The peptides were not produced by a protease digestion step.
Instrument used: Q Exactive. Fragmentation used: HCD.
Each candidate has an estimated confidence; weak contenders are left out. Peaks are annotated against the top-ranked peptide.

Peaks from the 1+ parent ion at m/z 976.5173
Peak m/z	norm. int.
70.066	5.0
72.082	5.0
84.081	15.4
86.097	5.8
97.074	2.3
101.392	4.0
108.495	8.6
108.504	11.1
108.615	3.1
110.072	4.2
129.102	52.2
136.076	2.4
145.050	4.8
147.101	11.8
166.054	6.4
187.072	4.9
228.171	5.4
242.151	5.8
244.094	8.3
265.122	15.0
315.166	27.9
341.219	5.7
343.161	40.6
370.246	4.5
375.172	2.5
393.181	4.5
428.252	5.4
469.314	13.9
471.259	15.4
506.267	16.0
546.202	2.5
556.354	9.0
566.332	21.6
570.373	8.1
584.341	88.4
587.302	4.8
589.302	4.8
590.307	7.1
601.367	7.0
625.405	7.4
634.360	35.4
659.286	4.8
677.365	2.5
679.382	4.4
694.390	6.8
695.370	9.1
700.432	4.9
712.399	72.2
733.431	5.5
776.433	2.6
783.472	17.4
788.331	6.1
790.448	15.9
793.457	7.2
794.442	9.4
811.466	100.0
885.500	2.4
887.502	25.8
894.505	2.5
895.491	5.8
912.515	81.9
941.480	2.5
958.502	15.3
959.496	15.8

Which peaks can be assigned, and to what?
ion	m/z
immonium V	72.082
immonium K-NH3	84.081
immonium L/I	86.097
y1	166.054
b2	187.072
int VK	228.171
int LQ	242.151
b3	244.094
y2	265.122
a4	315.166
int LQV	341.219
b4	343.161
int KLQ	370.246
y3-H2O	375.172
y3	393.181
int VKLQ	469.314
b5	471.259
y4	506.267
b6-H2O	566.332
b6	584.341
y5	634.360
b7-H2O	694.390
b7-NH3	695.370
b7	712.399
y6	733.431
a8	783.472
y7	790.448
b8-H2O	793.457
b8-NH3	794.442
b8	811.466
p-CH4SO	912.515
p-H2O	958.502
p-NH3	959.496

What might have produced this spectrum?
GEGVKLQVM(+15.99), very high, 99%

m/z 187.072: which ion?
The identity of the m/z 187.072 peak is b2: the first 2 residues (GE), charge 1+.

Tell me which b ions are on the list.
b2, b3, b4, b5, b6, b7 and b8.

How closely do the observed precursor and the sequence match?
The computed m/z is 976.5132; the error is therefore +4.2 ppm.

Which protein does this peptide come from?
Lysine--tRNA ligase (KARS1, Q15046), residues 149 to 157.